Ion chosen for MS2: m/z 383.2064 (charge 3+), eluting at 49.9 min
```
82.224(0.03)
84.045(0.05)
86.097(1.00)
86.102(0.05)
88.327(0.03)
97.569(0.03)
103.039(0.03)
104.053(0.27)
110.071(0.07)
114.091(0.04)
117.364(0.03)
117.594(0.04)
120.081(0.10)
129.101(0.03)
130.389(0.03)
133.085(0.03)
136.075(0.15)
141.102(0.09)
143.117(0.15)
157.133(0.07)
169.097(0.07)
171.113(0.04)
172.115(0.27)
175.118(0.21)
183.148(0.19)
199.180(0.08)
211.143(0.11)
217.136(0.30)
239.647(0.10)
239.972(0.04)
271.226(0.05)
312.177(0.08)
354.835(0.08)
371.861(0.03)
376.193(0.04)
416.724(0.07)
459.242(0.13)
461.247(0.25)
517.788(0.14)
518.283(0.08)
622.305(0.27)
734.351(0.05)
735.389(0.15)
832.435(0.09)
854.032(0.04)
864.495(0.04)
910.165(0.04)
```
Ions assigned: y1 +R (175.118) | y2 +H (312.177) | y3 +F (459.242) | y4 +Y (622.305) | y5 +L (735.389) | y6 +P (832.435) | y6^2+ (416.724) | a2 (217.136) | int. AP-CO (141.102) | int. AP (169.097) | int. PL-CO (183.148) | int. PL (211.143) | L/I immonium (86.097) | M immonium (104.053) | H immonium (110.071) | F immonium (120.081) | Y immonium (136.075)
ID: MIAPLYFHR, probability 0.99
Modifications: none
Precursor error: -3.0 ppm
Intensity explained: 62%
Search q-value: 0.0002
Neutral mass: 1146.597 Da
Residues whose order the peaks leave open: M1-A3

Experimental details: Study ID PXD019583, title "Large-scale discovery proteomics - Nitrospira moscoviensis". Species: Nitrospira moscoviensis. Conditions of this sample: run type: fraction series; strain: M-1; genome: NZ_CP011801.1; material: cells; medium: NOB mineral salts medium with nitrite; setting: membrane bioreactor, steady state; extract: soluble protein fraction, high pH reversed-phase fractionated; fraction: high pH fraction 7. Protease for the digest: trypsin. The experiment used Q Exactive as its mass spectrometer.